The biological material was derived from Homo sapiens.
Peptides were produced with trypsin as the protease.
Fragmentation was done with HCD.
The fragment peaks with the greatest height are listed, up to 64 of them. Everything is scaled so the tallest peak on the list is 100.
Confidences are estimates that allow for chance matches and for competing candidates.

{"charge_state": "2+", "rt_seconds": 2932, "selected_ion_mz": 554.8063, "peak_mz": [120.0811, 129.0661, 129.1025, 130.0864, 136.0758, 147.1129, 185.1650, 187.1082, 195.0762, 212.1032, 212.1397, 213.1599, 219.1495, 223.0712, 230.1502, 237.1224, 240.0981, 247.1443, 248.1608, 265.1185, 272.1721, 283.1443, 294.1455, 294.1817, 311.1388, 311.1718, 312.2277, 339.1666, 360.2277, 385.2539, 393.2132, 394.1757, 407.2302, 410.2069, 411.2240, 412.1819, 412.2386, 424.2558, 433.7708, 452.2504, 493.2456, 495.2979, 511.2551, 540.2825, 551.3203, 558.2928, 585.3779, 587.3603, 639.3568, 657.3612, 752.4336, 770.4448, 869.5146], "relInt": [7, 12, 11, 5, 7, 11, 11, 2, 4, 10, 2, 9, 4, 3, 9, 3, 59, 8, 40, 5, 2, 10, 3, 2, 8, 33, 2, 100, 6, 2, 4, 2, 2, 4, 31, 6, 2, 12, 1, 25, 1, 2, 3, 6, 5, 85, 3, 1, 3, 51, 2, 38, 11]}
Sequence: [Gln->pyro-Glu]-QQVLVFYTK (firm)
Mods: cyclisation to pyroglutamate on the N-terminus; Calculated monoisotopic mass: 1107.5964 Da; Explained intensity: 93%; Protein's organism: Homo sapiens; Measured neutral mass: 1107.598 Da; Residues the ladder does not order: Q1-Q2
Assigned peaks:
* 120.0811 = imm F
* 129.1025 = y1-H2O
* 130.0864 = y1-NH3
* 136.0758 = imm Y
* 147.1129 = y1
* 185.1650 = VL-CO internal
* 212.1032 = a2
* 213.1599 = VL internal
* 219.1495 = VF-CO internal
* 223.0712 = b2-NH3
* 230.1502 = y2-H2O
* 237.1224 = YT-CO internal
* 240.0981 = b2
* 247.1443 = VF internal
* 248.1608 = y2
* 265.1185 = YT internal
* 283.1443 = FY-CO internal
* 311.1388 = FY internal
* 311.1718 = a3
* 312.2277 = VLV internal
* 339.1666 = b3
* 360.2277 = LVF internal
* 393.2132 = y3-H2O
* 410.2069 = VFY internal
* 411.2240 = y3
* 424.2558 = a4
* 452.2504 = b4
* 511.2551 = VFYT internal
* 540.2825 = y4-H2O
* 551.3203 = b5
* 558.2928 = y4
* 639.3568 = y5-H2O
* 657.3612 = y5
* 752.4336 = y6-H2O
* 770.4448 = y6
* 869.5146 = y7